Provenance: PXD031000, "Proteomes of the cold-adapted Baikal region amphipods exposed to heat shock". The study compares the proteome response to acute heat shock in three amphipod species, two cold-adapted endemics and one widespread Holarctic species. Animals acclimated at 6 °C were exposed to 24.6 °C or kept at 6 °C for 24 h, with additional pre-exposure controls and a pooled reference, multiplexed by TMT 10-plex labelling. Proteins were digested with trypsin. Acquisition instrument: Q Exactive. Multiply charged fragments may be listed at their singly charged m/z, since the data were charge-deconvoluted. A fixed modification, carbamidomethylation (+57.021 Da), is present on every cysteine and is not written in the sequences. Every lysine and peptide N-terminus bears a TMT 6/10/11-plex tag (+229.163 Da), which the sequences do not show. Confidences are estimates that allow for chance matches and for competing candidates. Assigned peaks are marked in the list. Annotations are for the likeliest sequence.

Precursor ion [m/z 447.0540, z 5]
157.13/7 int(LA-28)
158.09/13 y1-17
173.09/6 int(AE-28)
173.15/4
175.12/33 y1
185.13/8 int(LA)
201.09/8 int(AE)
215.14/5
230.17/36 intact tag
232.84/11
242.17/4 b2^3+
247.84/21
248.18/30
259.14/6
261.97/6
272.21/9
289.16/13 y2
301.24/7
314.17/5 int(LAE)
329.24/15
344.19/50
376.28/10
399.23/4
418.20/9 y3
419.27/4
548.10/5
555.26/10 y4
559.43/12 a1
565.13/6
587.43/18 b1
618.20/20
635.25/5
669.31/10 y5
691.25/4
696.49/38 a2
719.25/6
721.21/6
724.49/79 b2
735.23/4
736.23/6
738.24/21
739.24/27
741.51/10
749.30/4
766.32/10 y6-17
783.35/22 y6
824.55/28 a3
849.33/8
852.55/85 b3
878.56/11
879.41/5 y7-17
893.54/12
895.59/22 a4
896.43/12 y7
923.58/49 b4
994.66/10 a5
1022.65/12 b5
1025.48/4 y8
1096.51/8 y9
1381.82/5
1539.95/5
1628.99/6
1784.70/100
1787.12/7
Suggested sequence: KHQAVLAEINNHENR
Est. probability: 99%
Modifications: only the fixed ones
Calculated mass: 2230.2336 Da
Error: -0.0 ppm
Matched intensity: 56%
Backbone bonds with an ion: 14 of 14
Precursor neutral mass: 2230.234 Da
Residues the ladder does not order: none